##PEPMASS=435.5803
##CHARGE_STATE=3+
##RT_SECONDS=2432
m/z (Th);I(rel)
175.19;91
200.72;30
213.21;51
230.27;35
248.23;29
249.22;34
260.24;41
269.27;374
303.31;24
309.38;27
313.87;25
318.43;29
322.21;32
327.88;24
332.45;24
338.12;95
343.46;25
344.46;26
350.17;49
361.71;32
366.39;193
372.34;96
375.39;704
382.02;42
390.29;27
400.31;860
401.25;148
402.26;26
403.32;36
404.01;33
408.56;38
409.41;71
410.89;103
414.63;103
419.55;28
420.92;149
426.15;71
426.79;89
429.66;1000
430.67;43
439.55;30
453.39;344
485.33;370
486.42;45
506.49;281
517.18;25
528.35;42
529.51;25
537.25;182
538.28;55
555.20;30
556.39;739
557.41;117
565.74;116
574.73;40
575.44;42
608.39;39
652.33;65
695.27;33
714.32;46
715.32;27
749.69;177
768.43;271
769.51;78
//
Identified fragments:
175.19,y1
269.27,y4++
303.31,y2
366.39,y6-H2O++
372.34,b2
375.39,y6++
400.31,y3
401.25,y3 M+1
410.89,y7++
429.66,prec-H2O+++
453.39,b7++
485.33,b3
486.42,b3 M+1
537.25,y4
538.28,y4 M+1
556.39,b4
557.41,b4 M+1
565.74,b9++
652.33,y5
768.43,b6
769.51,b6 M+1
Top candidate: [TMT6plex]-AALAPDHPQR
Chance of being right: 0.99
Other possibilities: none found
PTMs: a TMT 6/10/11-plex tag on the N-terminus
Error: -0.7 ppm
Explained intensity: 73%
Cleavages seen: 8 of 9
Organism: Paratrimastix pyriformis
Observed mass: 1303.719 Da
Order taken from the database: A1-A2

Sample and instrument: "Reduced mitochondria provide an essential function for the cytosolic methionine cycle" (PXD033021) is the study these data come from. The sample was taken from Paratrimastix pyriformis. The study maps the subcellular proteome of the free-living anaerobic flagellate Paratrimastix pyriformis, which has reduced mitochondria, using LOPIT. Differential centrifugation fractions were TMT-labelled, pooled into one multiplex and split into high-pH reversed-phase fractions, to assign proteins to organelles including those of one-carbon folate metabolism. Recorded for this sample: material: cells; tmt channels: differential centrifugation subcellular fractions (LOPIT). The enzyme used for digestion was trypsin. MS instrument: Orbitrap Fusion | fragmentation: CID. Low-resolution MS/MS; allow 0.5 m/z on fragment masses.